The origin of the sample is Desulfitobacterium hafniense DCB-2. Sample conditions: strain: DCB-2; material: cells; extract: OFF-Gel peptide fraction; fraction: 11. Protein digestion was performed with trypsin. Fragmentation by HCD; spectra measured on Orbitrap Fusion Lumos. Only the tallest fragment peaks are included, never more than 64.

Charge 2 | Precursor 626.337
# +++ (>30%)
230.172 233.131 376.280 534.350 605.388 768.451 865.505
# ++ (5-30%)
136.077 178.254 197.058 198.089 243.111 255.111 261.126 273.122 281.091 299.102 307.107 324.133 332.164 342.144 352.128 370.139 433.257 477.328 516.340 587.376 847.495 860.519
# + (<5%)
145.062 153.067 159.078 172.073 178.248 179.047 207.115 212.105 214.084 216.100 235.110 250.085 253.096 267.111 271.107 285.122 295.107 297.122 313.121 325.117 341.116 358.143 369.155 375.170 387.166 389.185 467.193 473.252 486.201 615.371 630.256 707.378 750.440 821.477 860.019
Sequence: GSAGNPYAGTK(+229.16)
Chance of being right: 99%
Modified residues: a TMT 6/10/11-plex tag on K11; Elemental formula: C51[13C]4H87N14[15N]O18; Theoretical neutral mass: 1250.6458 Da; Explained intensity: 77%; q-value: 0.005; Observed mass: 1250.659 Da; Stretches of unproven order: G1-S2
Annotation: 376.28 -> y1 +K(+229.16), 477.33 -> y2 +T, 534.35 -> y3 +G, 605.39 -> y4 +A, 768.45 -> y5 +Y, 865.51 -> y6 +P, 433.26 -> y6++, 145.06 -> b2 +GS, 216.10 -> b3 +A, 273.12 -> b4 +G, 387.17 -> b5 +N, 516.34 -> y3-H2O, 587.38 -> y4-H2O, 750.44 -> y5-H2O, 847.50 -> y6-H2O, 198.09 -> b3-H2O, 255.11 -> b4-H2O, 369.16 -> b5-H2O, 370.14 -> b5-NH3, 467.19 -> b6-NH3, 630.26 -> b7-NH3, 159.08 -> internal SA, 172.07 -> internal GN, 207.12 -> internal YA-CO, 212.11 -> internal NP, 233.13 -> internal PY-CO, 235.11 -> internal YA, 243.11 -> internal AGN, 261.13 -> internal PY, 332.16 -> internal PYA, 375.17 -> internal NPY, 389.19 -> internal PYAG, 136.08 -> immonium Y, 230.17 -> whole tag